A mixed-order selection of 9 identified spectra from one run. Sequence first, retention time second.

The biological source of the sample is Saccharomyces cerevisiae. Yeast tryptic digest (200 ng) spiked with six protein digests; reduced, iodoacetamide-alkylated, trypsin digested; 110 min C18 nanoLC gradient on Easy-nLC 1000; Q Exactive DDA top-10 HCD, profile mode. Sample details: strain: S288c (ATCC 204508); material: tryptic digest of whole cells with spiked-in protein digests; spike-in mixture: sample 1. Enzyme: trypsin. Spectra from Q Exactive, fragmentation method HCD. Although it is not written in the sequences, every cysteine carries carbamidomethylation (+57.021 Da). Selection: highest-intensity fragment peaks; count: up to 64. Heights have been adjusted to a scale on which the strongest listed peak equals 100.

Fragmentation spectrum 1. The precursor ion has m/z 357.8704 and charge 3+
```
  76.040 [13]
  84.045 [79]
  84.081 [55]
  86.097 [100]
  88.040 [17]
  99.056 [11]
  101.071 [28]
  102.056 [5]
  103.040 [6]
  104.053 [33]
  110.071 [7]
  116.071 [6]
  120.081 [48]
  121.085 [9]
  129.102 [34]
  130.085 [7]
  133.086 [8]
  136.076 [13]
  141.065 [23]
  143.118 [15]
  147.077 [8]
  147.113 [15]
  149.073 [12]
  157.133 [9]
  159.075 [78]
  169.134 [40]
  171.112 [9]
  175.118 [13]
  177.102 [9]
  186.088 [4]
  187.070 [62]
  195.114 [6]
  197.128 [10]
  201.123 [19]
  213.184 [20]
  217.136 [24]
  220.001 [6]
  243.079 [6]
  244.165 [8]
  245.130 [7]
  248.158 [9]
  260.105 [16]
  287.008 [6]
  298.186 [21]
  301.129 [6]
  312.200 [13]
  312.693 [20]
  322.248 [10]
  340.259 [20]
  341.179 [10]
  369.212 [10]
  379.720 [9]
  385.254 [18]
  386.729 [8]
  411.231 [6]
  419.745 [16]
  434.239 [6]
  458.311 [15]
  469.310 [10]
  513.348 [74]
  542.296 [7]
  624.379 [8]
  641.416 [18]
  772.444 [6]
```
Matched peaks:
147.113 y1 +K
513.348 y4 +PIR
641.416 y5 +Q
772.444 y6 +M
386.729 y6^2+
187.070 b2 +DA
129.102 y1-18
130.085 y1-17
624.379 y5-17
312.693 y5-17^2+
88.040 a1
159.075 a2
84.045 imm Q-17
84.081 imm K-17
86.097 imm L/I
101.071 imm Q
104.053 imm M
Match: DALMQPIRK, probability 0.99
RT (min): 40.9

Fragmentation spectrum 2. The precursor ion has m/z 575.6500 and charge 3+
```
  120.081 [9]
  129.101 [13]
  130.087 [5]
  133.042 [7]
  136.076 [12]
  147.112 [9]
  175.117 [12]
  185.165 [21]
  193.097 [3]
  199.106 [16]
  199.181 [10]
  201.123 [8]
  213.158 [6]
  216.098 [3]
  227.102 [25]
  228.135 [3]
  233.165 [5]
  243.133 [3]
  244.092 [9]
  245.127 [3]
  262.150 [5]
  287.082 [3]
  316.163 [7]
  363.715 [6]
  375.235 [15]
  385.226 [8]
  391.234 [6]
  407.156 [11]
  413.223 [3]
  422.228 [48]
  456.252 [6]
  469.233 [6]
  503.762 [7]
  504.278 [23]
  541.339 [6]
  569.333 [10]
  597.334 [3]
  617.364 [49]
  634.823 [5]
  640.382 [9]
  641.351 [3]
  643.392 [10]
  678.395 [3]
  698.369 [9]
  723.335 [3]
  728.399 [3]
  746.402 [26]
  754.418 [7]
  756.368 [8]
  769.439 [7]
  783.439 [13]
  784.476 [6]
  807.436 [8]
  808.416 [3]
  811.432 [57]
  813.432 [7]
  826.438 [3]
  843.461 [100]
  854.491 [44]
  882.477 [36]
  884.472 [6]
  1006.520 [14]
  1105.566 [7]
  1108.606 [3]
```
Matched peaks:
175.117 y1 +R
262.150 y2 +S
375.235 y3 +I
504.278 y4 +E
617.364 y5 +I
746.402 y6 +E
843.461 y7 +P
422.228 y7^2+
456.252 b4
569.333 b5 +I
640.382 b6 +A
754.418 b8 +GG
811.432 b9 +G
882.477 b10 +A
245.127 y2-17
728.399 y6-18
826.438 y7-17
413.223 y7-18^2+
783.439 a9
199.106 internal-PE-28
201.123 internal-IS
227.102 internal-PE
243.133 internal-EI
Match: ERGLIAGGGAPEIEISR, probability 0.90
RT (min): 65.8

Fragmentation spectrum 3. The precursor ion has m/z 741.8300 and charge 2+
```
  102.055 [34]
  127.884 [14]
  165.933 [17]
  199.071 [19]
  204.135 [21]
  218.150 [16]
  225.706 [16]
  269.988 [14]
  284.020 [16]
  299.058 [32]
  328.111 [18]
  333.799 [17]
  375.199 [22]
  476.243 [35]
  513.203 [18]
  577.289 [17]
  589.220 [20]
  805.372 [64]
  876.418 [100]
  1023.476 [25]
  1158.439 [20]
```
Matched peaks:
204.135 y2 +GK
375.199 y4 +GN
476.243 y5 +T
577.289 y6 +T
805.372 y8 +NN
876.418 y9 +A
1023.476 y10 +F
199.071 b2-18
328.111 b3-18
589.220 b5-18
102.055 a1
Match: ESENFANNTTGNGK, probability 0.90
RT (min): 25.8

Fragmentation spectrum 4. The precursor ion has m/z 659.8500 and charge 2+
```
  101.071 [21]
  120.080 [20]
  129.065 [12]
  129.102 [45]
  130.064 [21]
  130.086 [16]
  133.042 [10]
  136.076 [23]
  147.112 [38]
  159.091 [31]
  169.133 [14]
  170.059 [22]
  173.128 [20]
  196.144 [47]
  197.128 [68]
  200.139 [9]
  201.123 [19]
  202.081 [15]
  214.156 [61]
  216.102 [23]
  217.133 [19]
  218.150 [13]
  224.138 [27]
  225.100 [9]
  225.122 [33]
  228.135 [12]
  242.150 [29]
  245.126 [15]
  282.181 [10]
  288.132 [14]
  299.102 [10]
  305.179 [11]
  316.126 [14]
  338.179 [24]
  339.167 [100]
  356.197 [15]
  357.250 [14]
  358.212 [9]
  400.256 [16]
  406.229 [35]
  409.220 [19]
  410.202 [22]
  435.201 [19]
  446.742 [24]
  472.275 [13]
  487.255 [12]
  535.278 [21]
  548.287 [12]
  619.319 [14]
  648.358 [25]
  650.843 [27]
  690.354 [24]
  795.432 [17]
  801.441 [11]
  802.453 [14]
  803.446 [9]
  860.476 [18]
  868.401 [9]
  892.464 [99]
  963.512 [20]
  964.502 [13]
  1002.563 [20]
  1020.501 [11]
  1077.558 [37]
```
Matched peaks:
147.112 y1 +K
218.150 y2 +A
305.179 y3 +S
406.229 y4 +T
535.278 y5 +E
648.358 y6 +L
795.432 y7 +F
892.464 y8 +P
446.742 y8^2+
963.512 y9 +A
1077.558 y10 +N
242.150 b2 +QL
356.197 b3 +N
129.102 y1-18
130.086 y1-17
200.139 y2-18
201.123 y2-17
224.138 b2-18
225.122 b2-17
338.179 b3-18
339.167 b3-17
409.220 b4-18
410.202 b4-17
101.071 a1
214.156 a2
650.843 prec-18^2+
228.135 internal-LN
358.212 internal-PFL
487.255 internal-PFLE
120.080 imm F
Match: QLNAPFLETSAK, probability 0.99
RT (min): 68.9

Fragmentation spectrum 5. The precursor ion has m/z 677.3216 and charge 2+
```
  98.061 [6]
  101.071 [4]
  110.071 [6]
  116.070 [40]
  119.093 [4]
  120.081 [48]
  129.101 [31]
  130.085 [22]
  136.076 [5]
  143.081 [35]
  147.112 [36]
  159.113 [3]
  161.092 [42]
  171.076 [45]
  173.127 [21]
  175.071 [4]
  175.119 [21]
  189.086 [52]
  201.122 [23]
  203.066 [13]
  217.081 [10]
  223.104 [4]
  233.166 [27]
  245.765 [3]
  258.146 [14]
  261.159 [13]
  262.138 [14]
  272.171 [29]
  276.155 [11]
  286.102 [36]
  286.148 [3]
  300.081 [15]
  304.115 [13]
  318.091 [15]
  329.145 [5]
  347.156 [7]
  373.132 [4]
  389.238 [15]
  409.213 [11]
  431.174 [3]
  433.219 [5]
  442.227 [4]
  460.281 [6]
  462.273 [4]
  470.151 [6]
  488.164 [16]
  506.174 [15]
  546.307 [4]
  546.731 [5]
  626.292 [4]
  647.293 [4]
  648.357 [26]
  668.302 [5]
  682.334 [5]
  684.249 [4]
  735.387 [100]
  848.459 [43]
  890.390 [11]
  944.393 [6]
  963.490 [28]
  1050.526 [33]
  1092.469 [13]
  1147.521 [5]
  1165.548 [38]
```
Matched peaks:
147.112 y1 +K
276.155 y2 +E
389.238 y3 +L
460.281 y4 +A
648.357 y6 +ST
735.387 y7 +S
848.459 y8 +I
963.490 y9 +D
1050.526 y10 +S
1165.548 y11 +D
189.086 b2 +ST
304.115 b3 +D
506.174 b5 +SD
129.101 y1-18
130.085 y1-17
258.146 y2-18
171.076 b2-18
286.102 b3-18
373.132 b4-18
488.164 b5-18
161.092 a2
173.127 internal-IS-28
175.071 internal-SS
201.122 internal-IS
203.066 internal-DS
217.081 internal-TD
300.081 internal-DSD-18
318.091 internal-DSD
347.156 internal-SSTA
431.174 internal-DSDI
Match: STDSDISSTALEK, probability 0.99
RT (min): 42.3

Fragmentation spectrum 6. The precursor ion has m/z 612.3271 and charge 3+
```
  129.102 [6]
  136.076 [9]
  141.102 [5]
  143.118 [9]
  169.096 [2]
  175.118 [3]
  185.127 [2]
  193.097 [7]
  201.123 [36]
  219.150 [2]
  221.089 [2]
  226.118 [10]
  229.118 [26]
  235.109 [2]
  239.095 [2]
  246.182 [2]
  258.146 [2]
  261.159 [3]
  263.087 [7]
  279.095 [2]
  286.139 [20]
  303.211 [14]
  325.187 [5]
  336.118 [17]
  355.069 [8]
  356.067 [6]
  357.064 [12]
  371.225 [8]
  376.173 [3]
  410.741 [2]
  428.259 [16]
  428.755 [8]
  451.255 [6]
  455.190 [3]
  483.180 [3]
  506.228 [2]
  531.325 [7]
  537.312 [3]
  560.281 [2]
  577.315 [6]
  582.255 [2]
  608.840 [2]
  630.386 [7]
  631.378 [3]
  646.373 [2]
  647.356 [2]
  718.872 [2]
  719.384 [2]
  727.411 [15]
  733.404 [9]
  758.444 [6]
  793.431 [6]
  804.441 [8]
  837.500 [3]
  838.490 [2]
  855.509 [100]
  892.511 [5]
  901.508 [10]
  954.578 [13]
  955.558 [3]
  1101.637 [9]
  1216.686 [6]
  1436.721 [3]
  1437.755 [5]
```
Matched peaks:
303.211 y2 +RK
531.325 y4 +LD
630.386 y5 +V
758.444 y6 +Q
855.509 y7 +P
428.259 y7^2+
954.578 y8 +V
1101.637 y9 +F
1216.686 y10 +D
608.840 y10^2+
718.872 y12^2+ +GY
229.118 b2 +VE
286.139 b3 +G
129.102 y1-18
837.500 y7-18
838.490 y7-17
201.123 a2
258.146 a3
226.118 internal-PQ
279.095 internal-YD
325.187 internal-VPQ
336.118 internal-GYD
136.076 imm Y
Match: VEGIGYDFVPQVLDRK, probability 0.99
RT (min): 87.2

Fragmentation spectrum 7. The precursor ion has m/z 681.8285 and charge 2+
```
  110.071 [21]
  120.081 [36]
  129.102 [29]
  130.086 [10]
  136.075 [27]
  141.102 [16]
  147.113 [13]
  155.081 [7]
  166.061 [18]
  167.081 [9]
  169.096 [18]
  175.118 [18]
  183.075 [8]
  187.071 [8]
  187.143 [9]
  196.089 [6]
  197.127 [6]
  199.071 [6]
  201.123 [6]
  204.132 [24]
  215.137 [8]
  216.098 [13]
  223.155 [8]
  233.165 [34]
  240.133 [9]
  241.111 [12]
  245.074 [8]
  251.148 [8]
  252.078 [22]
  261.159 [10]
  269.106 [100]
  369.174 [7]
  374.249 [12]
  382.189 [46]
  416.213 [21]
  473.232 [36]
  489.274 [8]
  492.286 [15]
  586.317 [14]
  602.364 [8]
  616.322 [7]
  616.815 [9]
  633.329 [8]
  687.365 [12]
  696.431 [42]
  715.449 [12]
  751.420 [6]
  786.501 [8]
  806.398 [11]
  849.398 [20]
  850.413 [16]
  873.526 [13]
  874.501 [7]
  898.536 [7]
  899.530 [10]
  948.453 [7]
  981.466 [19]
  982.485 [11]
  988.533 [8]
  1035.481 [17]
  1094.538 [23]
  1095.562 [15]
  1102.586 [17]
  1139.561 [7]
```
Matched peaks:
147.113 y1 +K
204.132 y2 +G
416.213 y4 +PD
473.232 y5 +G
586.317 y6 +L
687.365 y7 +T
981.466 y9 +MY
269.106 b2 +MH
382.189 b3 +L
129.102 y1-18
130.086 y1-17
241.111 a2
110.071 imm H
136.075 imm Y
Match: MHLMYTLGPDGK, probability 0.99
RT (min): 63.2

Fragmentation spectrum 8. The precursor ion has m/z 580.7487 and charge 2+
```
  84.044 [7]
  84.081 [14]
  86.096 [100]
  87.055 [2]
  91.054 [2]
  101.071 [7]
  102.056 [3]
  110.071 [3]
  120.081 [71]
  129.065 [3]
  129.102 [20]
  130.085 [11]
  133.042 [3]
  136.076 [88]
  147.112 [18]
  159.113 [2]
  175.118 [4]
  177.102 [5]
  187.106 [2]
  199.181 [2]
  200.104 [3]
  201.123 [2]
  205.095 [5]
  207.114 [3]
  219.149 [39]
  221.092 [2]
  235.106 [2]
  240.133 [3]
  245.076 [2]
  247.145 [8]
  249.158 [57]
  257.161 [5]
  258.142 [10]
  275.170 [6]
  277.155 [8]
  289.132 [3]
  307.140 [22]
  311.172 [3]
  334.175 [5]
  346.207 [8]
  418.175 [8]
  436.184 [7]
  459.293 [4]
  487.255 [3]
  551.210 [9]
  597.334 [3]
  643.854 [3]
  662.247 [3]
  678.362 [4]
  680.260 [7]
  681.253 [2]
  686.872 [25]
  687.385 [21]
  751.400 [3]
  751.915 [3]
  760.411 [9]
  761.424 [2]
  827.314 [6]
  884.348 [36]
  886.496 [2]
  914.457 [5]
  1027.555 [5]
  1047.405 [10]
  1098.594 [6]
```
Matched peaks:
147.112 y1 +K
307.140 y2 +C
436.184 y3 +E
551.210 y4 +D
680.260 y5 +E
827.314 y6 +F
884.348 y7 +G
1047.405 y8 +Y
277.155 b2 +IY
334.175 b3 +G
129.102 y1-18
130.085 y1-17
289.132 y2-18
418.175 y3-18
662.247 y5-18
249.158 a2
177.102 internal-GF-28
205.095 internal-GF
221.092 internal-YG
245.076 internal-ED
84.044 imm E-18
84.081 imm K-17
86.096 imm L/I
102.056 imm E
120.081 imm F
133.042 imm C(cam)
136.076 imm Y
Match: IYGFEDECK, probability 0.99
RT (min): 51.8

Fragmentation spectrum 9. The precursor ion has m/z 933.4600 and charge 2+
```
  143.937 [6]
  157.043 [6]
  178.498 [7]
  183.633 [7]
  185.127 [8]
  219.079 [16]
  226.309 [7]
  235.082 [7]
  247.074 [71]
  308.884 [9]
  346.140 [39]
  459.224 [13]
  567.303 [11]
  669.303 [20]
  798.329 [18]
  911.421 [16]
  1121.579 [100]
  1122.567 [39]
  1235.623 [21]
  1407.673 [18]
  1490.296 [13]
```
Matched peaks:
669.303 y6
798.329 y7 +E
911.421 y8 +L
1121.579 y10 +PL
1235.623 y11 +N
1407.673 y13 +AT
247.074 b2 +DM
346.140 b3 +V
459.224 b4 +L
219.079 a2
185.127 internal-LA
Match: DMVLATNPLLESFGCAK, probability 0.99
RT (min): 103.8